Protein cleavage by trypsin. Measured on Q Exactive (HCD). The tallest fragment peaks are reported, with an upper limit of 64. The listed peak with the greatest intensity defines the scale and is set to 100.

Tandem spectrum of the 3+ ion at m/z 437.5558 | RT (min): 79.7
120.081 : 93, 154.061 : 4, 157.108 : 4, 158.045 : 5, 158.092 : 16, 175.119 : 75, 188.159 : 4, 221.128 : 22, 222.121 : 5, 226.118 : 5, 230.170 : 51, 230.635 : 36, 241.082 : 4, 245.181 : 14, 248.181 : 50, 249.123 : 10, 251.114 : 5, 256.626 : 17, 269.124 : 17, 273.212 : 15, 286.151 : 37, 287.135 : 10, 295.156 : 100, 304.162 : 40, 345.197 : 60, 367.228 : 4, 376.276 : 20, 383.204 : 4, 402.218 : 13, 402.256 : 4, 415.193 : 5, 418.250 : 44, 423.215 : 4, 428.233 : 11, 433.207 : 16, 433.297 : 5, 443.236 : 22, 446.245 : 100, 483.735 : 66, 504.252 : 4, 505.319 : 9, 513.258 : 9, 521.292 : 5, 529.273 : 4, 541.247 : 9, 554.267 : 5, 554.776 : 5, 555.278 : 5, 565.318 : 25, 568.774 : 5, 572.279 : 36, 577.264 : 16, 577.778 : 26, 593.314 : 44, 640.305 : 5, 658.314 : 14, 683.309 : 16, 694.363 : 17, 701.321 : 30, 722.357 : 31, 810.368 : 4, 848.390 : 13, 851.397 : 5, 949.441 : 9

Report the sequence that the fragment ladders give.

With m/z 437.5558 and charge 3+, the precursor has a neutral mass of 1309.646 Da.

b ladder (N-terminus first), start = proton (1.007):
b1 345.197: +344.190 = D with the terminal +229.16
b2 446.245: +101.048 = T
b3 593.314: +147.069 = F
b4 722.357: +129.043 = E
b5 851.397: +129.040 = E
Going from the last b ion to the whole peptide (MH+ minus water): 441.25 = residues not identified by this step

Putting the steps together: (+229.16)-DTFEE(441.25 Da). This is not a full sequence.

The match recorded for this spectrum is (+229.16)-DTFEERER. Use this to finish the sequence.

441.25 = RER (calculated 441.245)
The whole peptide comes to 1309.647 Da, against 1309.646 measured.

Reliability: 99%
Annotation:
y4++	295.156
b2	446.245
F immonium	120.081
y1	175.119
y7++	483.735
b1	345.197
intact tag	230.170
b3	593.314
a2	418.250
y2	304.162
y2-H2O	286.151
y3++	230.635
y4-NH3	572.279
b4	722.357
y5-NH3	701.321
a3	565.318
int. TF-CO	221.128
y3-NH3	443.236
a4	694.363
y1-NH3	158.092
y6++	433.207
y6-NH3	848.390
b2-H2O	428.233
y2-NH3	287.135
int. TF	249.123
y7-NH3	949.441
y3-NH3++	222.121
b7++	568.774
int. EER	415.193
b5	851.397
y1-H2O	157.108
b6++	504.252